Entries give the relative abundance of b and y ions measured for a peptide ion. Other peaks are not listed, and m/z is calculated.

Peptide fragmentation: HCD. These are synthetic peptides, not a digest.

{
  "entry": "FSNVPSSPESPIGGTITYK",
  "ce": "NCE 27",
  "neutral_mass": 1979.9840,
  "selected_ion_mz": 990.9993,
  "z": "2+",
  "peak_mz": [147.1128, 235.1077, 310.1761, 349.1506, 411.2238, 448.2191, 524.3079, 545.2719, 631.8350, 632.3038, 675.3510, 682.3770, 719.3359, 739.3985, 767.3934, 816.9276, 873.9491, 917.4651, 949.5353, 1032.4633, 1036.5674, 1165.6100, 1262.6627, 1349.6947, 1356.6431, 1436.7268, 1533.7795],
  "intensity": [2, 3, 3, 41, 6, 31, 2, 2, 3, 1, 3, 1, 6, 7, 58, 8, 1, 1, 14, 2, 8, 2, 33, 7, 1, 8, 100],
  "ion": ["y1", "b2", "y2", "b3", "y3", "b4", "y4", "b5", "y12++", "b6", "y13++", "y6", "b7", "y7", "y15++", "y16++", "y17++", "y18++", "y9", "b10", "y10", "y11", "y12", "y13", "b14", "y14", "y15"]
}

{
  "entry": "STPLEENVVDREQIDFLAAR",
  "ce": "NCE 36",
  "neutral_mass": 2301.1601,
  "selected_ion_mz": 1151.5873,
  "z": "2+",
  "peak_mz": [175.1190, 189.0870, 246.1561, 286.1397, 317.1932, 399.2238, 430.2773, 528.2664, 577.3456, 609.8331, 657.3090, 692.3726, 716.8808, 766.4150, 805.4567, 823.4365, 863.4182, 870.4203, 887.9578, 933.5153, 1057.5475, 1062.5579, 1084.5157, 1218.6589, 1240.6168, 1369.6594, 1610.8020, 1725.8290],
  "intensity": [40, 2, 6, 4, 8, 3, 7, 2, 100, 54, 2, 8, 2, 5, 5, 19, 2, 2, 10, 10, 5, 10, 2, 3, 3, 3, 2, 21],
  "ion": ["y1", "b2", "y2", "b3", "y3", "b4", "y4", "b5", "y5", "y10++", "b6", "y6", "y12++", "y13++", "y7", "y14++", "b15++", "b8", "y15++", "y8", "y18++", "y9", "b10", "y10", "b11", "b12", "b14", "b15"]
}

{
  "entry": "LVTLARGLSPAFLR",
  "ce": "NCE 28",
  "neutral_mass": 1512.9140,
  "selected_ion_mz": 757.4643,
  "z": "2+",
  "peak_mz": [175.1190, 213.1598, 288.2030, 314.2074, 508.8036, 540.3322, 603.3613, 613.8664, 651.3881, 654.4297, 690.3933, 803.4774, 824.5353, 860.4988, 911.5673, 1079.6571, 1226.7256, 1339.8097],
  "intensity": [100, 28, 9, 19, 10, 8, 31, 14, 7, 31, 32, 10, 18, 73, 32, 22, 23, 48],
  "ion": ["y1", "b2", "y2", "b3", "y9++", "b11++", "y5", "b12++", "y12++", "b6", "y6", "y7", "b8", "y8", "b9", "b11", "b12", "b13"]
}

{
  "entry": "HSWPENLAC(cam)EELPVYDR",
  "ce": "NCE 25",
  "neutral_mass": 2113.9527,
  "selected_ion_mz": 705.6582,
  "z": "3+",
  "peak_mz": [175.1190, 225.0982, 325.1689, 376.1616, 411.1775, 432.7036, 453.2092, 468.2221, 552.2776, 590.7688, 612.7587, 637.2729, 649.3304, 677.2800, 733.8221, 751.3158, 762.4145, 864.3999, 891.4570, 935.4370, 1020.4996, 1095.4677, 1180.5303, 1224.5103, 1251.5674, 1353.5529, 1466.6368],
  "intensity": [11, 3, 20, 8, 7, 18, 9, 9, 3, 10, 8, 4, 100, 5, 4, 26, 18, 17, 17, 34, 16, 8, 22, 4, 7, 16, 8],
  "ion": ["y1", "b2", "y5++", "b6++", "b3", "b7++", "y3", "b8++", "y4", "y9++", "b10++", "b5", "y5", "b11++", "b12++", "b6", "y6", "b7", "y7", "b8", "y8", "b9", "y9", "b10", "y10", "b11", "b12"]
}